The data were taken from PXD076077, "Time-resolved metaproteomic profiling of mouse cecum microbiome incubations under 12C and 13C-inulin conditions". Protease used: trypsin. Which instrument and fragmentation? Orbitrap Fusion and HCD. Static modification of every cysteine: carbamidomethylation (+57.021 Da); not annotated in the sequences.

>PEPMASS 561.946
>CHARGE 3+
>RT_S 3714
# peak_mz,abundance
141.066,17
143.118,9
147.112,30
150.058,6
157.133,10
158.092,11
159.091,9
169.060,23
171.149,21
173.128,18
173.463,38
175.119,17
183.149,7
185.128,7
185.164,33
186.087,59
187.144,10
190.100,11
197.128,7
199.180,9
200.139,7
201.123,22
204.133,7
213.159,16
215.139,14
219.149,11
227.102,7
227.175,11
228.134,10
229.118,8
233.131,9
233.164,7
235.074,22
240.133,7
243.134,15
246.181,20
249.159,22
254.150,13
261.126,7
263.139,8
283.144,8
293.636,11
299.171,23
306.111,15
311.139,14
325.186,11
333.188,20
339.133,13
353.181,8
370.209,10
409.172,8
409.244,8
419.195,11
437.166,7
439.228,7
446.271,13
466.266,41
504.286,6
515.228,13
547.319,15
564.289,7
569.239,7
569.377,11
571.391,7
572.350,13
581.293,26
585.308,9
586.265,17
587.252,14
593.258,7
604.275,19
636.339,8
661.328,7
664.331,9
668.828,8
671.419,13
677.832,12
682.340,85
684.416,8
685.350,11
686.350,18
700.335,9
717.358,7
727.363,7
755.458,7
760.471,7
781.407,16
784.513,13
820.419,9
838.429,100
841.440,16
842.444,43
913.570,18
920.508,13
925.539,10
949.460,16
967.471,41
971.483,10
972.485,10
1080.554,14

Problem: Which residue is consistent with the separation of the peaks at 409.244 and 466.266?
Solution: A residue mass of 57.021, that of glycine (G), matches the observed gap of 57.022.

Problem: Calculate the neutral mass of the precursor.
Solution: A neutral mass of 1682.816 Da follows from (m/z − 1.00728) × 3.

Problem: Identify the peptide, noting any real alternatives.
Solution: ANLASM[+15.9949]IEGVTDGYVK (confident)

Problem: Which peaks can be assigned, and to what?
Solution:
  838.429 y8
  682.340 y6
  186.087 b2
  466.266 y4
  967.471 y9
  147.112 y1
  581.293 y5
  169.060 b2-NH3
  299.171 b3
  235.074 int. SM[+15.9949]
  201.123 int. VT
  246.181 y2
  604.275 b6
  173.128 int. VT-CO
  586.265 b6-H2O
  949.460 y9-H2O
  781.407 y7
  306.111 int. ASM[+15.9949]
  243.134 int. IE
  1080.554 y10
  587.252 b6-NH3
  215.139 int. IE-CO
  158.092 a2
  419.195 int. LASM[+15.9949]
  157.133 int. LA-CO
  370.209 b4
  228.134 int. NL
  820.419 y8-H2O
  233.131 int. M[+15.9949]I-CO
  664.331 y6-H2O
  700.335 b7-NH3
  353.181 b4-NH3
  263.139 int. YV
  409.244 y3
  437.166 int. TDGY
  185.128 int. LA
  261.126 int. M[+15.9949]I
  717.358 b7
  439.228 b5-H2O
  200.139 int. NL-CO

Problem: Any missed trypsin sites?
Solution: No, none.

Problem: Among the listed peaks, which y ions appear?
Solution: y1, y2, y3, y4, y5, y6, y7, y8, y9 and y10.

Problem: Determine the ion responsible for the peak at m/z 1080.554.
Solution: m/z 1080.554 is labelled y10, which refers to the last 10 residues (IEGVTDGYVK), charge 1+.